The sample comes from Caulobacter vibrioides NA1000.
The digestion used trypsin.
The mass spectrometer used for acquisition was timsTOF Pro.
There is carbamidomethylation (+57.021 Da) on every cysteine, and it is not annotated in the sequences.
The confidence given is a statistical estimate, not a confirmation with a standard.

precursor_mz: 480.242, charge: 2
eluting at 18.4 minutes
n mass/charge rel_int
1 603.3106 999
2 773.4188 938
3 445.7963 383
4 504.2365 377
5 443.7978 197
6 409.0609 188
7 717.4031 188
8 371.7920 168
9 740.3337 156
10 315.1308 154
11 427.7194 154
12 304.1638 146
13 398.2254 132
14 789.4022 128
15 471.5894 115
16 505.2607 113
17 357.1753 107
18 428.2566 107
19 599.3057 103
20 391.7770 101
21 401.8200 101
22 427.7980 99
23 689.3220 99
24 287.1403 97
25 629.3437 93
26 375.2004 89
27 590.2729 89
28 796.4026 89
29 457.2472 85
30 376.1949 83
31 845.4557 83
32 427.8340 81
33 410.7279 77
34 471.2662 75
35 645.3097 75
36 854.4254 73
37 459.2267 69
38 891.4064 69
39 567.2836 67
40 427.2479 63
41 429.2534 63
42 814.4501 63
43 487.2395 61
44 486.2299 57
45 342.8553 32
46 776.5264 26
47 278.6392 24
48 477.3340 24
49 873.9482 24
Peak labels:
| m/z | ion |
|---|---|
| 304.1638 | y2 |
| 375.2004 | y3 |
| 504.2365 | y4 |
| 603.3106 | y5 |
| 773.4188 | y7 |
| 357.1753 | b4 |
| 287.1403 | y2-NH3 |
| 486.2299 | y4-H2O |
| 567.2836 | b6-H2O |
Candidate: DAGLVEAER [near certain, 99%]
Mods: none; Explained intensity: 41%; Bonds covered: 5 of 8; Protein: ArsR-family transcriptional regulator (CCNA_03123, A0A0H3CAT9); Protein positions: 50-58; Species: Caulobacter vibrioides; Neutral mass: 958.469 Da